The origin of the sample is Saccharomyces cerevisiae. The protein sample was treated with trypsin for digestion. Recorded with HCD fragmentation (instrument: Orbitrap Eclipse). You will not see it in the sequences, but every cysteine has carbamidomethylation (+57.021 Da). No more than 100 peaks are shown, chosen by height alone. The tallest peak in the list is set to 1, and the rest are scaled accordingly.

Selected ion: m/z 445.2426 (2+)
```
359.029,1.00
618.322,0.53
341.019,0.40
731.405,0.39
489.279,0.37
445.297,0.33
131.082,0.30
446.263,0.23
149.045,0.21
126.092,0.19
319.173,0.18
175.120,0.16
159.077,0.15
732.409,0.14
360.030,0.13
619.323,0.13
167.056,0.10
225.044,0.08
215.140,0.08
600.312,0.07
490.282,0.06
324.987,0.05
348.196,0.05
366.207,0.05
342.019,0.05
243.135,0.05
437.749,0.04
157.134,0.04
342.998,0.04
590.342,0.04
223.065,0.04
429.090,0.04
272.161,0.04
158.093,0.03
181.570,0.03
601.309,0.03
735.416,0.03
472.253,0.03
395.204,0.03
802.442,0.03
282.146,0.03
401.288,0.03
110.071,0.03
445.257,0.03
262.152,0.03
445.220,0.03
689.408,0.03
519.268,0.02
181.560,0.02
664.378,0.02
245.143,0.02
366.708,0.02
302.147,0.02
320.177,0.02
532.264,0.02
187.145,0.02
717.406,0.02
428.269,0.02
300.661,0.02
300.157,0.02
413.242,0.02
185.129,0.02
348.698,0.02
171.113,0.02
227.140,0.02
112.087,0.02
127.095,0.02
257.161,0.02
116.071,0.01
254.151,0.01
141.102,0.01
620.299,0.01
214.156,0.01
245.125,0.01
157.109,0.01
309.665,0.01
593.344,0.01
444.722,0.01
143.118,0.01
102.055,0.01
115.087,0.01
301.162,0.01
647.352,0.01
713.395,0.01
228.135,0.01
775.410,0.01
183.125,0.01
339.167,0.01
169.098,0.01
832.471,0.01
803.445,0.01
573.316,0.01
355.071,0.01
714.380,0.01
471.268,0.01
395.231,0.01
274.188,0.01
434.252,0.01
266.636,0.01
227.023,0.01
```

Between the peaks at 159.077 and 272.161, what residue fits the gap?
The two peaks differ by 113.084; this matches leucine or isoleucine (L/I), residue mass 113.084.

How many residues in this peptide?
Length: 8 residues.

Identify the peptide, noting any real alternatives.
SALEK(ac)GSR
Est. probability: 99%

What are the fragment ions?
{"618.322": "y(5)", "731.405": "y(6)", "489.279": "y(4)", "131.082": "a(2)", "126.092": "immonium K(ac)-NH3", "319.173": "y(3)", "175.120": "y(1)", "159.077": "b(2)", "732.409": "y(6) M+1", "619.323": "y(5) M+1", "215.140": "internal LE-CO", "600.312": "y(5)-H2O", "490.282": "y(4) M+1", "366.207": "y(6)²⁺", "243.135": "internal LE", "157.134": "internal AL-CO", "272.161": "b(3)", "158.093": "y(1)-NH3", "472.253": "y(4)-NH3", "802.442": "y(7)", "282.146": "internal EK(ac)-H2O", "262.152": "y(2)", "245.143": "y(4)²⁺", "366.708": "y(6)²⁺ M+1", "302.147": "y(3)-NH3", "320.177": "y(3) M+1", "300.661": "y(5)-H2O²⁺", "300.157": "internal EK(ac)", "413.242": "internal LEK(ac)", "185.129": "internal AL", "112.087": "immonium R-NH3", "127.095": "immonium K(ac)-NH3 M+1", "254.151": "b(3)-H2O", "245.125": "y(2)-NH3", "157.109": "y(1)-H2O", "309.665": "y(5)²⁺", "143.118": "immonium K(ac)", "102.055": "immonium E", "301.162": "y(3)-H2O", "713.395": "y(6)-H2O", "228.135": "internal K(ac)G", "803.445": "y(7) M+1", "714.380": "y(6)-NH3", "471.268": "y(4)-H2O", "395.231": "internal LEK(ac)-H2O"}